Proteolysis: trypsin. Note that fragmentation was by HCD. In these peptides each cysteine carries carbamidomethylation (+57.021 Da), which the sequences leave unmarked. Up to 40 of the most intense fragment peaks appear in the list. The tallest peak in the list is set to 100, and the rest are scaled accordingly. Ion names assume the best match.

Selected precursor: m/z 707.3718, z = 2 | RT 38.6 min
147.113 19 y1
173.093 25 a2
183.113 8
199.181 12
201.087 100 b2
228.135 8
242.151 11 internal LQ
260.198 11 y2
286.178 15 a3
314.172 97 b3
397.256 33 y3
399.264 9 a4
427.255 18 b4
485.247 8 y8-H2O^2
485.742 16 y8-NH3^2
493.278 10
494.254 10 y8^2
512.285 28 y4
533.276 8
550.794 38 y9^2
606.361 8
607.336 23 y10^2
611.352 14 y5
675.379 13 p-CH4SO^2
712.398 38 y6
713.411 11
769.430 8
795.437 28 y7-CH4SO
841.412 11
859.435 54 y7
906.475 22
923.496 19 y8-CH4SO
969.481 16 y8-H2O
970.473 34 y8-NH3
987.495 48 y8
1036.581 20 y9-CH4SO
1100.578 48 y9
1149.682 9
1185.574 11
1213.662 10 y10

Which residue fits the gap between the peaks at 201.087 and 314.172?
Gap 113.085: leucine or isoleucine (L/I), residue mass 113.084.

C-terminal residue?
Lysine, symbol K.

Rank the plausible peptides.
AEILQM[Oxidation]TVDHLK, firm, 99%

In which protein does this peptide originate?
Hairy/enhancer-of-split related with YRPW motif protein 1 (HEY1, Q9Y5J3), residues 91 to 102; the same sequence is also encoded elsewhere (other genes: 1).